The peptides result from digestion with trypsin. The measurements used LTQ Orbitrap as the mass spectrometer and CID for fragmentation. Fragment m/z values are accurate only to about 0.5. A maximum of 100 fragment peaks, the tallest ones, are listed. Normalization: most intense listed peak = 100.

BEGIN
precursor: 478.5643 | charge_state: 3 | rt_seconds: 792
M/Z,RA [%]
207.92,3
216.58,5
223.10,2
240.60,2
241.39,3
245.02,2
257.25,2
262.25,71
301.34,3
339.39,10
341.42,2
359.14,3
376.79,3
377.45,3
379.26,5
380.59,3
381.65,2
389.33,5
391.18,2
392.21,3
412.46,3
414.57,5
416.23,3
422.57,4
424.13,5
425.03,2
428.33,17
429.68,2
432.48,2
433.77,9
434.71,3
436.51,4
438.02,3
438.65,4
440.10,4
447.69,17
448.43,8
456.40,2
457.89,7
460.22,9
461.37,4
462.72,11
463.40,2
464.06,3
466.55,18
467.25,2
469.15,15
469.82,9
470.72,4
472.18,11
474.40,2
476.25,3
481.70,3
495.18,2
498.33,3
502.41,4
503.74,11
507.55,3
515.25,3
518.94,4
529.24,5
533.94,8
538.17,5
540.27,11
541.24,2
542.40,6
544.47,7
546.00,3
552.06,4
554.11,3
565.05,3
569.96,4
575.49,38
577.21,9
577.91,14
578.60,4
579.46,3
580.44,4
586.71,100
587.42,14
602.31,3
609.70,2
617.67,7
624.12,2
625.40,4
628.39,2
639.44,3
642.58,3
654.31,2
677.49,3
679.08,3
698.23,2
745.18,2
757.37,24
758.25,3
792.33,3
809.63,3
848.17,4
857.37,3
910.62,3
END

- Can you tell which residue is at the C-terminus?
  R, that is, arginine.

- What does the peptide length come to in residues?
  Residues: 12.

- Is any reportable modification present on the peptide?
  The answer is no.

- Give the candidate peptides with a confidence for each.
  VRGDLTDHYDSR, probability 99%

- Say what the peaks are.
  - 262.25: y2+
- 339.39: y5++
- 428.33: b4+
- 447.69: b8++ or y7++
- 503.74: y8++
- 540.27: y4+
- 577.91: b10-H2O++
- 586.71: b10++
- 757.37: b7+
- 758.25: b7+ 13C
- 792.33: y6+

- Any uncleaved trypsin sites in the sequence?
  1, on the C-terminal side of R2.

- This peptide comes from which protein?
  Zn-dependent protease (C8U37_103134, A0A2T5IPL0), residues 66 to 77.

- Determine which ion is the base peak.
  The ion observed at m/z 586.71 is b10++. It represents the first 10 residues (VRGDLTDHYD), charge 2+.